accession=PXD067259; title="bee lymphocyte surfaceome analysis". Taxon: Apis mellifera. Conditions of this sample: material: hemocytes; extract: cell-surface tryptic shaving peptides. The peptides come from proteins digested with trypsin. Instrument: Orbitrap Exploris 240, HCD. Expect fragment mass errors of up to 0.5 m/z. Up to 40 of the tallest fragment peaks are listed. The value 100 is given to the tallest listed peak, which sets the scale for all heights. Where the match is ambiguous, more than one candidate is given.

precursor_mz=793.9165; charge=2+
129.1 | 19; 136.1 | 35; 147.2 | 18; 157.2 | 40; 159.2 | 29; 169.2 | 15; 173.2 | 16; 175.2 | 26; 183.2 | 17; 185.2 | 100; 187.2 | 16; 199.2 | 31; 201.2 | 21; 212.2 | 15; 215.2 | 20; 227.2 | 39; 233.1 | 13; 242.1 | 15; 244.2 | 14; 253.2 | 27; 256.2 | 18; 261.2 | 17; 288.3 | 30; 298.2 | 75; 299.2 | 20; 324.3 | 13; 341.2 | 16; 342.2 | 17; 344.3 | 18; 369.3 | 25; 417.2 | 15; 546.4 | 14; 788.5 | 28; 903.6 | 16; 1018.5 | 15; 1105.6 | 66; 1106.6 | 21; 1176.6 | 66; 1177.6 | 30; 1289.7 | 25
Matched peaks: 175.2 = y1 +R; 288.3 = y2 +I; 417.2 = y3 +E; 546.4 = y4 +E; 788.5 = y6 +LE; 903.6 = y7 +D; 1018.5 = y8 +D; 1105.6 = y9 +S; 1176.6 = y10 +A; 1289.7 = y11 +L; 185.2 = b2 +LA; 298.2 = b3 +L; 157.2 = a2; 1106.6 = y9 iso1; 1177.6 = y10 iso1
What it could be:
- LALLASDDLEEEIR	high
PTMs: none; Formula: C68H115N17O26; Calculated mass: 1585.8199 Da; Precursor error: -0.9 ppm; Matched intensity: 53%; Cleavages seen: 11 of 13; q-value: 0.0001; Source protein: Nuclear pore complex protein Nup133 (LOC411735, A0A7M7ITQ0); Taxon: Apis mellifera; Order not shown by the fragments: L1-A2, L9-E10